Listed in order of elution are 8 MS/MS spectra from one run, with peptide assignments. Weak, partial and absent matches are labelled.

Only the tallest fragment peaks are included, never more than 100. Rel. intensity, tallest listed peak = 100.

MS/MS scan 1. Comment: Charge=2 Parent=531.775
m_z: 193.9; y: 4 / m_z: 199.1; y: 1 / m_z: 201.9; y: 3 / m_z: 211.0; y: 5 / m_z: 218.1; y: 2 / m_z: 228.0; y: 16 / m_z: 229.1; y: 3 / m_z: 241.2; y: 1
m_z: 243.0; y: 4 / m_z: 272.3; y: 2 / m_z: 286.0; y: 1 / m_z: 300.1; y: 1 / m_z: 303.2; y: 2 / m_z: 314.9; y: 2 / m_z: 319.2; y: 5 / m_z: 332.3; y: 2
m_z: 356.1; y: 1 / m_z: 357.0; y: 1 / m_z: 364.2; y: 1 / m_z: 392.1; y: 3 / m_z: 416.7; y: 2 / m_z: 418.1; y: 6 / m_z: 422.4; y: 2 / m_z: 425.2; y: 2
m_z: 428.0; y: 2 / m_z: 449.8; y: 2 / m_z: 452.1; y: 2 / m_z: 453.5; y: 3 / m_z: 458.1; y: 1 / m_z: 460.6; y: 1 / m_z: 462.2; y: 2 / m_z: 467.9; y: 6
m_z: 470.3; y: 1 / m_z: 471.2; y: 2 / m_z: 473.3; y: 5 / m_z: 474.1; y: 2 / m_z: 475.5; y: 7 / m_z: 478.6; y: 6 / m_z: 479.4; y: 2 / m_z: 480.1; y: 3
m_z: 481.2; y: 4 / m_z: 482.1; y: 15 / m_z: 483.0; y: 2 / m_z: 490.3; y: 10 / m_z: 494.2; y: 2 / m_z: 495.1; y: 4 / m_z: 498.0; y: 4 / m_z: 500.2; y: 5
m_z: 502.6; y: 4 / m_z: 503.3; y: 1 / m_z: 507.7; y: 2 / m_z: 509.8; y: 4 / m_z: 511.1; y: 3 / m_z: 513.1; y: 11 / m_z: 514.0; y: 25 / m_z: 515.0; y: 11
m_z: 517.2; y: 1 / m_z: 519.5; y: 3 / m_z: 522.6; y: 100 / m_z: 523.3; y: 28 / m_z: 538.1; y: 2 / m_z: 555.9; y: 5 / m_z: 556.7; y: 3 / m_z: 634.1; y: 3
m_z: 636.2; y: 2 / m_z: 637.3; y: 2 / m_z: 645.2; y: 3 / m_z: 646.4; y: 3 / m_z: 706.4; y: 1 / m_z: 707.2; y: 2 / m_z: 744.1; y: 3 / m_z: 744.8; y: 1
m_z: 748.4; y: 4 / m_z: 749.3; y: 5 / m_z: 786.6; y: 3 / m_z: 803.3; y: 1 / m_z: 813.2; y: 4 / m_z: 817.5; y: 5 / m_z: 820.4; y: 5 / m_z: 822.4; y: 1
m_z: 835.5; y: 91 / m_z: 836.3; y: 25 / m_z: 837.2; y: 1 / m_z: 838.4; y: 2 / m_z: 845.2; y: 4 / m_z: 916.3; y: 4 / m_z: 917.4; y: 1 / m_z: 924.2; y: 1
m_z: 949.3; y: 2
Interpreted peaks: 522.6 [precursor-18^2]; 835.5 [y8]; 836.3 [y8 13C]; 228.0 [b2]; 482.1 [y9^2]; 319.2 [y3]; 500.2 [b5-17]; 211.0 [b2-17]; 748.4 [y7]; 916.3 [b9]; 645.2 [b6]; 218.1 [y2]; 917.4 [b9 13C]
Top candidate: VQSDSQVTAK
Chance of being right: 0.95
Explained intensity: 50%

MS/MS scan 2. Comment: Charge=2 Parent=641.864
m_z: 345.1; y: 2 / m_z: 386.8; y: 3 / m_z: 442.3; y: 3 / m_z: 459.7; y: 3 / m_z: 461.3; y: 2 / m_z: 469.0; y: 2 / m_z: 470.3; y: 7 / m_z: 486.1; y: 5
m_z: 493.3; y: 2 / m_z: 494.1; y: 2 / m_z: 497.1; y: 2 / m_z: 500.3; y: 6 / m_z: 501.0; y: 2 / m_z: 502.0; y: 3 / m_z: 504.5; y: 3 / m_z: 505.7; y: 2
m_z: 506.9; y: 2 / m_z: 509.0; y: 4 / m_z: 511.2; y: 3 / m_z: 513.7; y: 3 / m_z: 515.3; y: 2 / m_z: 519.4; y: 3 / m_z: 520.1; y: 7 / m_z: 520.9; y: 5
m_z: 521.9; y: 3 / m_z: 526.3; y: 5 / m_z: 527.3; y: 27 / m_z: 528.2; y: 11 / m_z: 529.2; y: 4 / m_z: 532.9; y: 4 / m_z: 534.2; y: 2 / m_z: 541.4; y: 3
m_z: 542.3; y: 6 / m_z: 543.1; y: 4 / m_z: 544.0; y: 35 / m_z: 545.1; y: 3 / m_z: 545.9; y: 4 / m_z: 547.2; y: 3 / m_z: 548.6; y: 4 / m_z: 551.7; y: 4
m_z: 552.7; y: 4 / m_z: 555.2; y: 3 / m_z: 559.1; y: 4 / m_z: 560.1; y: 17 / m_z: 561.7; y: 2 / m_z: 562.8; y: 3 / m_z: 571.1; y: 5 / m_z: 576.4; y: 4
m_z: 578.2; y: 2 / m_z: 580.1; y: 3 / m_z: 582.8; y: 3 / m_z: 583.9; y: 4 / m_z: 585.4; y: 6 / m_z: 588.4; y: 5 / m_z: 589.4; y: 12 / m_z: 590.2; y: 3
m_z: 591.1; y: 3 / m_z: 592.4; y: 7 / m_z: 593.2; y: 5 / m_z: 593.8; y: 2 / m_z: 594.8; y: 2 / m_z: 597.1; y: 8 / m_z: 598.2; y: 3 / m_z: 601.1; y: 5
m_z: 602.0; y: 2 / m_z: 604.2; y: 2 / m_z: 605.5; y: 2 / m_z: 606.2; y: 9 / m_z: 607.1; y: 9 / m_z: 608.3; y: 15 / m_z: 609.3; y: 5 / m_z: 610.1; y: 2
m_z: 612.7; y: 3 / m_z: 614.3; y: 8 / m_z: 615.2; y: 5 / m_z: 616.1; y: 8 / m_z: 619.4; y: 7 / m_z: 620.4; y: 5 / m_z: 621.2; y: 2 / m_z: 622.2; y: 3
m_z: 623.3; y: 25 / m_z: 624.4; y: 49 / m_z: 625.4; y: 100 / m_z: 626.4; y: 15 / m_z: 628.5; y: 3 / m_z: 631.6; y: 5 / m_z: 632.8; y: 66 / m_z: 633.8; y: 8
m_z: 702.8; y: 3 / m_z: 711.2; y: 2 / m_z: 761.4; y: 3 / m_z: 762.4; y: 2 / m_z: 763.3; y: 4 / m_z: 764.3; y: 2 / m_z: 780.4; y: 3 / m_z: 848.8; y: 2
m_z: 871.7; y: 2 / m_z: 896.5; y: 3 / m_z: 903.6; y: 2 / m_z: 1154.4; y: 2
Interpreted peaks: no ion series assigned
Top candidate: no reliable match

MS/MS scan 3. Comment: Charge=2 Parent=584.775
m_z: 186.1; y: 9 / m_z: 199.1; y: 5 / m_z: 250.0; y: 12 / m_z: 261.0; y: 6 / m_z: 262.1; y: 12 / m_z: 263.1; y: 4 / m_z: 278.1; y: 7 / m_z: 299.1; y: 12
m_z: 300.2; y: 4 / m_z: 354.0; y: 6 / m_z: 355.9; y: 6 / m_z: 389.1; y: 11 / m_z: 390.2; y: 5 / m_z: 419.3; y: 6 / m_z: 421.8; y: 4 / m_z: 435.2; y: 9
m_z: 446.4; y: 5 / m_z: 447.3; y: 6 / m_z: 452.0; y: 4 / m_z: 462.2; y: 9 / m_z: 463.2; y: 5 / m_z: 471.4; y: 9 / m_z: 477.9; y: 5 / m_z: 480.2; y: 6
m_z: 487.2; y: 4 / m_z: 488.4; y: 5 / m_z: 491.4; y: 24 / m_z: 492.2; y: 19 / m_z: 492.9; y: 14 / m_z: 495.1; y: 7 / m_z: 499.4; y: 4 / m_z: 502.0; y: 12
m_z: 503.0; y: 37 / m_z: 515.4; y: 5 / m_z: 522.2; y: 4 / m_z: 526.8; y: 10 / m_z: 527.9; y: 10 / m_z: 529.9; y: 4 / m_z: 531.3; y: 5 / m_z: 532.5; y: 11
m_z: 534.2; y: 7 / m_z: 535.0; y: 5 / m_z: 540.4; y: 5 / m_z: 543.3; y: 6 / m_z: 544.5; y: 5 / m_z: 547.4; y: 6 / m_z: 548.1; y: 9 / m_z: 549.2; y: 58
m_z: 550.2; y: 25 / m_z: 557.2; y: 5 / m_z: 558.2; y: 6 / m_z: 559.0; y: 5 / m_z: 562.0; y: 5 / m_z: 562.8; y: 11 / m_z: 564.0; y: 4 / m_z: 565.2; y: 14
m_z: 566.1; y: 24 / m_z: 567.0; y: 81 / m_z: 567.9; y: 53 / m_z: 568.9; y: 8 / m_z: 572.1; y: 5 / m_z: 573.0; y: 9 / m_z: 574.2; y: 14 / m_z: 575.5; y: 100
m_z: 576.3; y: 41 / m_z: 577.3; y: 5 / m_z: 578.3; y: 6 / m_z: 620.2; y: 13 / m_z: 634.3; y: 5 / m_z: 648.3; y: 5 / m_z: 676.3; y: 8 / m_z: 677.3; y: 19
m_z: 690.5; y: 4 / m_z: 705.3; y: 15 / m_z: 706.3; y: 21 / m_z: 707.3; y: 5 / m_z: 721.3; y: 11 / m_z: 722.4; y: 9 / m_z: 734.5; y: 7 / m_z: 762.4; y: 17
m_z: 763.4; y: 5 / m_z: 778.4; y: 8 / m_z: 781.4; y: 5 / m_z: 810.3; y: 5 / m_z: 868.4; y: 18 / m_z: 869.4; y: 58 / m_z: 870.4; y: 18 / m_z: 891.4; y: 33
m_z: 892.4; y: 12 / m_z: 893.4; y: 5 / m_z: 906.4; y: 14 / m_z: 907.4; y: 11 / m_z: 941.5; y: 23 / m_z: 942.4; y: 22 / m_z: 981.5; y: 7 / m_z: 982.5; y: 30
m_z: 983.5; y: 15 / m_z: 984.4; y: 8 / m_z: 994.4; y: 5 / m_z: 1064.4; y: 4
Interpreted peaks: no ion series assigned
Top candidate: no reliable match

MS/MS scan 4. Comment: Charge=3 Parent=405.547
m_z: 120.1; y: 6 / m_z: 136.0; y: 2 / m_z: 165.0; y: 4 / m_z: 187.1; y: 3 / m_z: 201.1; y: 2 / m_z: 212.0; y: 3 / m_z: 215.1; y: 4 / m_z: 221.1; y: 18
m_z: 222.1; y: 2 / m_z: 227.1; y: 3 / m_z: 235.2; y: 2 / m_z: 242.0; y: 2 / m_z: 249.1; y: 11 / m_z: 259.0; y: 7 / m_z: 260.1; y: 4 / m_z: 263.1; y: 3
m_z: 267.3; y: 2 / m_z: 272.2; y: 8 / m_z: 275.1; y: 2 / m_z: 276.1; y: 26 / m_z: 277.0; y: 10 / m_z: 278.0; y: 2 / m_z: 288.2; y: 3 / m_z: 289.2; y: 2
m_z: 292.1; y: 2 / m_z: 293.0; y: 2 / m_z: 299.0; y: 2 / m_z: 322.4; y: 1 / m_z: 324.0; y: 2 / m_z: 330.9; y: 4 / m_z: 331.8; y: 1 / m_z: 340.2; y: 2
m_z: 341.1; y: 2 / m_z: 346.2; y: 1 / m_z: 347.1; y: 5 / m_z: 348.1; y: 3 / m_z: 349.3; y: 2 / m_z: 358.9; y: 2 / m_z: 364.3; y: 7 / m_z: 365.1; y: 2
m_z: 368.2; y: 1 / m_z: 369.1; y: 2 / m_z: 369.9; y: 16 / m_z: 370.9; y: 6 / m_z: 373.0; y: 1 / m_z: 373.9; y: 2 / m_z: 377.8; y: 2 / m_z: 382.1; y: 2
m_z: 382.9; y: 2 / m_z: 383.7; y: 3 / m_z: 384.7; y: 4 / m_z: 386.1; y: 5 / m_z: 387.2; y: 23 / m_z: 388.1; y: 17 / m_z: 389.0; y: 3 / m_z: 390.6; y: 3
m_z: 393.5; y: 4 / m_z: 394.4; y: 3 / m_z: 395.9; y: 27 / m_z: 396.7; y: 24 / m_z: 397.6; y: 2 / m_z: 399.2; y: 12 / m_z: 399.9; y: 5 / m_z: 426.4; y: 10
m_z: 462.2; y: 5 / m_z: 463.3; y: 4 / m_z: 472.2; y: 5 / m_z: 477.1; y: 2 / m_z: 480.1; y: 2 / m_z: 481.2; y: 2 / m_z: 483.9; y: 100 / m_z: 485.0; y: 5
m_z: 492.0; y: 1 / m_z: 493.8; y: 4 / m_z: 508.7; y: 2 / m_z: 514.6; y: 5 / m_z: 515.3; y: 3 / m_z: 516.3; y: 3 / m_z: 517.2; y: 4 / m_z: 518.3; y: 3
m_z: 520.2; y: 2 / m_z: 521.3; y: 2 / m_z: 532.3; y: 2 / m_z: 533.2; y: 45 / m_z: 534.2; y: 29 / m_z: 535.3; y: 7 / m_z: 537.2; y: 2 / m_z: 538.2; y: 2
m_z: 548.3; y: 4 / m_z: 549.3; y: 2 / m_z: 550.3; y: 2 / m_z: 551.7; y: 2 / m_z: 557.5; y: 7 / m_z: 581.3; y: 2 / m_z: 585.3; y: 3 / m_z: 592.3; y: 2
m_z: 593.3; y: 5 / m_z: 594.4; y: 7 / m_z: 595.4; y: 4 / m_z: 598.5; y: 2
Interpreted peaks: 483.9 [y9^2]; 221.1 [a2]; 369.9 [y7^2]; 249.1 [b2]; 426.4 [y8^2]; 120.1 [Imm-F]
Top candidate: TFDLGGHQIAR
Chance of being right: 0.65

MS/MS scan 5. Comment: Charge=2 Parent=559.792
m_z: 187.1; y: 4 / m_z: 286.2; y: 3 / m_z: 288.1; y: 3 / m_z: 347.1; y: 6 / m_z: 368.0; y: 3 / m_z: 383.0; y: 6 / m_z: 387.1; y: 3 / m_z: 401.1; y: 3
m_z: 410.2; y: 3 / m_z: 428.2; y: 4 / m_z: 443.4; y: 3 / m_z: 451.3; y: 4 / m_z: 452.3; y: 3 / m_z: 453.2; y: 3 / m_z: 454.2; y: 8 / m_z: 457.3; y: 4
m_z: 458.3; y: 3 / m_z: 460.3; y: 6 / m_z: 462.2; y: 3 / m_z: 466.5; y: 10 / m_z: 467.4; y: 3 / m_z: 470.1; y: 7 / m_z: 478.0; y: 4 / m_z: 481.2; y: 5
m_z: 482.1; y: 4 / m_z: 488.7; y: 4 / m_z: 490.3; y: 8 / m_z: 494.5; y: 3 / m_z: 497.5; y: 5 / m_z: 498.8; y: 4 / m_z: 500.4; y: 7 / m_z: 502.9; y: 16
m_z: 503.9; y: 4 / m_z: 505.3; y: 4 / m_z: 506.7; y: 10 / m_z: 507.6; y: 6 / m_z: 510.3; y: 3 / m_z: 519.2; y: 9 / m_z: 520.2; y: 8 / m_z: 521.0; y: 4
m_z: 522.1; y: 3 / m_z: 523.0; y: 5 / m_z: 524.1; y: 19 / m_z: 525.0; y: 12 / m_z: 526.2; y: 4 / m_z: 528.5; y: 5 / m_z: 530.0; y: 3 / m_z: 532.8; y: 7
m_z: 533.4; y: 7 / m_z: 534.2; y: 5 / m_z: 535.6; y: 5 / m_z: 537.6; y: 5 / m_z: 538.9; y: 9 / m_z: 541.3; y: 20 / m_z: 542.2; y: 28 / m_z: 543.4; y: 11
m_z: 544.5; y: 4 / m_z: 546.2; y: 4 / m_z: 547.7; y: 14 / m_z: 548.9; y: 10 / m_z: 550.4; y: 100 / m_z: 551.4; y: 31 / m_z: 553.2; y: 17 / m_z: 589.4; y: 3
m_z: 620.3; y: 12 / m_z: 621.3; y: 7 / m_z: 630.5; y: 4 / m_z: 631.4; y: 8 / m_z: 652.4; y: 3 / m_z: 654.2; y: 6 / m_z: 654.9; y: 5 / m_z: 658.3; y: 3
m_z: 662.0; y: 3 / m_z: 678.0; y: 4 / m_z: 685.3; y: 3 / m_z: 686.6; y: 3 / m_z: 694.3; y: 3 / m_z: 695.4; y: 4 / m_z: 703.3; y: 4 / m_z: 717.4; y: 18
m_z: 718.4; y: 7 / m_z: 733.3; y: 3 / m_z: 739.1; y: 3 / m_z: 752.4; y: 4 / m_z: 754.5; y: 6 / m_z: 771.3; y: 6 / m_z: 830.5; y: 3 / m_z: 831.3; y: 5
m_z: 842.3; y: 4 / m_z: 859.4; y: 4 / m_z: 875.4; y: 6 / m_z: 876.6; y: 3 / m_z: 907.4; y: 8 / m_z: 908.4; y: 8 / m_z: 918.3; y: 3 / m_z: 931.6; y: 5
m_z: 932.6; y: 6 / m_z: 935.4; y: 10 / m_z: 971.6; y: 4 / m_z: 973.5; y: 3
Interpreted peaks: no ion series assigned
Top candidate: no confident match

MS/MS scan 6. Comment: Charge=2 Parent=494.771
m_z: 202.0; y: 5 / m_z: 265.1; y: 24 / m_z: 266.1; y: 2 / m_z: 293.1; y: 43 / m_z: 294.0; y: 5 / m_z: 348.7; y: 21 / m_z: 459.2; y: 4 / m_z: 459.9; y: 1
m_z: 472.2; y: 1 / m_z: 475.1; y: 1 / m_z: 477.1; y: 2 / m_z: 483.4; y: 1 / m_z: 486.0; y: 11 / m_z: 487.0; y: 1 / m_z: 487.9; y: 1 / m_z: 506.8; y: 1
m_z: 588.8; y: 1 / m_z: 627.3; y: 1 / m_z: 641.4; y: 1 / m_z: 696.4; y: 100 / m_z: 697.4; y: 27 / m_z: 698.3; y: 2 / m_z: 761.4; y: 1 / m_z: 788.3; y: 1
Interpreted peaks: 696.4 [y6]; 293.1 [b2]; 697.4 [y6 13C]; 265.1 [a2]; 348.7 [y6^2]; 486.0 [precursor-18^2]
Top candidate: YEPLPIEK
Chance of being right: 0.30

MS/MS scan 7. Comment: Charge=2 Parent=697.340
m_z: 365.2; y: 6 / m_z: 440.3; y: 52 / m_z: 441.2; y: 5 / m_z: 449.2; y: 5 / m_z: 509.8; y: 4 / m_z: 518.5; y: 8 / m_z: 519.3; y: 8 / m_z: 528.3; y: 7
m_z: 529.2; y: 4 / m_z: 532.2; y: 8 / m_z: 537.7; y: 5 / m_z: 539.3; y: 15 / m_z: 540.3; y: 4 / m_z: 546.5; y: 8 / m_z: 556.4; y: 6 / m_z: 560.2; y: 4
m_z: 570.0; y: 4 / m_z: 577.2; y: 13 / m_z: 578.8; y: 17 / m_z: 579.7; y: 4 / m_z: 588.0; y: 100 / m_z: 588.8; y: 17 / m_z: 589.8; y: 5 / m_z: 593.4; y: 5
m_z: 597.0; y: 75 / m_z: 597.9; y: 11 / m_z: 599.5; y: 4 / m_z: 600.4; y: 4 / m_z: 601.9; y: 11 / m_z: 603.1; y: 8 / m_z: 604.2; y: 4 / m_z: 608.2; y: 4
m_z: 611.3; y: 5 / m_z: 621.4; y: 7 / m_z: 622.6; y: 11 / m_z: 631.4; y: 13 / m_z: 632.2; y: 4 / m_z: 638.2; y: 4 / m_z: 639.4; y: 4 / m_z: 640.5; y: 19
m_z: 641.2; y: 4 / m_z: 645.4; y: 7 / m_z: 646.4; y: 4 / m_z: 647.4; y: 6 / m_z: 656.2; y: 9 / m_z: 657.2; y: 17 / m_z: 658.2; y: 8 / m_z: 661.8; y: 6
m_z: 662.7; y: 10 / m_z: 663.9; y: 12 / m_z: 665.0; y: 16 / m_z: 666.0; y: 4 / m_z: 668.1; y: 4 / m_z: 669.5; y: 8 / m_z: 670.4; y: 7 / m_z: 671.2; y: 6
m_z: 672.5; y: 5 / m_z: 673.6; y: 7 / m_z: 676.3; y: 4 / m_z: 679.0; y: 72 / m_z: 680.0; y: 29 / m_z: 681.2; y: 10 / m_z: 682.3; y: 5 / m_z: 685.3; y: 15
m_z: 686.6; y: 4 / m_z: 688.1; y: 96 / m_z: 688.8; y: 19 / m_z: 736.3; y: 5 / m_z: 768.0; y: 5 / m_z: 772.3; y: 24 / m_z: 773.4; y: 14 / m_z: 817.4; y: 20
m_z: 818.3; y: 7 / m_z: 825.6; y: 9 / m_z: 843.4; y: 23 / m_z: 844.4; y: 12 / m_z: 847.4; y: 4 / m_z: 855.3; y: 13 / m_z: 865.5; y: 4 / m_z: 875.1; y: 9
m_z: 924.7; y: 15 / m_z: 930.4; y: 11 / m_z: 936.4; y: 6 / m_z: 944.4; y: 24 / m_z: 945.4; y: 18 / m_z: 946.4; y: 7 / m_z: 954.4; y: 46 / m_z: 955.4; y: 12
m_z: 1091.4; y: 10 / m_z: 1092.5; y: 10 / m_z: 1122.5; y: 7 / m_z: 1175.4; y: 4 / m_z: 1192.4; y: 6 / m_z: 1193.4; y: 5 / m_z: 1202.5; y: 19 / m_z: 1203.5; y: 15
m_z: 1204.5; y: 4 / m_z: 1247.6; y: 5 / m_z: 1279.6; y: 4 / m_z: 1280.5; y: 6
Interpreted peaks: 688.1 [precursor-18^2]; 440.3 [y4]; 954.4 [b8]; 817.4 [y7]; 1202.5 [b11-17]; 1203.5 [b11-17 13C]; 539.3 [y5]; 685.3 [y6-17]; 855.3 [b7]; 577.2 [b5]; 955.4 [b8 13C]; 930.4 [y8]; 818.3 [y7 13C]; 1122.5 [b10]; 936.4 [b8-18]; 441.2 [y4 13C]; 560.2 [b5-17]; 540.3 [y5 13C]
Top candidate: GDYQIDYVPAPR
Chance of being right: 0.70

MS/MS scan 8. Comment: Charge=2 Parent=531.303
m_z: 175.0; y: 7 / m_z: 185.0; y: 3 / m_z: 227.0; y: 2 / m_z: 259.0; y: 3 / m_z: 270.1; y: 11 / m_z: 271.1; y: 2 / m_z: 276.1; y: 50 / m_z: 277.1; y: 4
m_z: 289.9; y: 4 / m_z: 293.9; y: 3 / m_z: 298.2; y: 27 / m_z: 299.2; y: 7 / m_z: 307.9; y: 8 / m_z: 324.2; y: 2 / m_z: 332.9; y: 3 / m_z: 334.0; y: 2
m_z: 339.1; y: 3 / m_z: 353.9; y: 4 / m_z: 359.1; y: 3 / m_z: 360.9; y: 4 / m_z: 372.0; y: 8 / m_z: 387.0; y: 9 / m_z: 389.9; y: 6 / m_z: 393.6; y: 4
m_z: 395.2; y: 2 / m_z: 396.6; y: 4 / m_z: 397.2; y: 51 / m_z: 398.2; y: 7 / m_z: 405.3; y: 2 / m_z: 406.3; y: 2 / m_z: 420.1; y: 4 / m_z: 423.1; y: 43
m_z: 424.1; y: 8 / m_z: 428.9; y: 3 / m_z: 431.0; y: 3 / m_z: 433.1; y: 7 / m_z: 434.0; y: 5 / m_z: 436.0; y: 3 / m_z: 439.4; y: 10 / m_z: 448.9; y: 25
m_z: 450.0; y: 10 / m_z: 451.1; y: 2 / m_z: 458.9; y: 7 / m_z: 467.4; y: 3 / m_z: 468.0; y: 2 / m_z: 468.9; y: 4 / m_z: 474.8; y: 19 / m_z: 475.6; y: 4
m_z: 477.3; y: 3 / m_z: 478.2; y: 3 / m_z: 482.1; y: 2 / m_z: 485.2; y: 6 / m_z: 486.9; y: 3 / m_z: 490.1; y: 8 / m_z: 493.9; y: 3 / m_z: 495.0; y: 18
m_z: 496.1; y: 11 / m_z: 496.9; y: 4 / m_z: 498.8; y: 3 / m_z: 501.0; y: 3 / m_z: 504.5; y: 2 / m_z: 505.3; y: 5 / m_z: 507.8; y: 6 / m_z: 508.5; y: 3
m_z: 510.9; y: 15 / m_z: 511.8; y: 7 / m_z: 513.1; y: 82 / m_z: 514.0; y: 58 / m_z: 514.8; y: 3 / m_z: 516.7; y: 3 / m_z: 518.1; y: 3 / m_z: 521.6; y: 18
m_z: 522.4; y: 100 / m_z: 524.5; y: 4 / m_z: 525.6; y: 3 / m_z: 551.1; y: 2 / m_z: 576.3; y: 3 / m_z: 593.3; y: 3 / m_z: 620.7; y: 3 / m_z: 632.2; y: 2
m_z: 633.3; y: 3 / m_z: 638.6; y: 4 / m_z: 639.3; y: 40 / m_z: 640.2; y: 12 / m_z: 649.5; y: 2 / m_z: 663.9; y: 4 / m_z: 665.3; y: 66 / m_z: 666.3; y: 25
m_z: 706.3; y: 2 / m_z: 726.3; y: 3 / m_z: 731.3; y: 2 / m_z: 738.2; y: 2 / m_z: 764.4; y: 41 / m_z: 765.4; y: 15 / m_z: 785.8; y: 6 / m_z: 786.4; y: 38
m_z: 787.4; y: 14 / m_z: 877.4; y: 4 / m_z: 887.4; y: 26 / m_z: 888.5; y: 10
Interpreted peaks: 522.4 [precursor-18^2]; 665.3 [y5]; 397.2 [b4]; 276.1 [y2]; 423.1 [y3]; 764.4 [y6]; 639.3 [b6]; 786.4 [b7]; 298.2 [b3]; 887.4 [b8]; 666.3 [y5 13C]; 474.8 [y8^2]; 765.4 [y6 13C]; 787.4 [b7 13C]; 640.2 [b6 13C]; 270.1 [a3]; 439.4 [y7^2]; 888.5 [b8 13C]; 424.1 [y3 13C]; 175.0 [y1]; 398.2 [b4 13C]; 185.0 [b2]
Top candidate: [Acetyl]-AALVELFTR
Chance of being right: 0.95
Explained intensity: 56%

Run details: Proteins were digested with trypsin. The experiment used CID for fragmentation. Expect fragment mass errors of up to 0.5 m/z.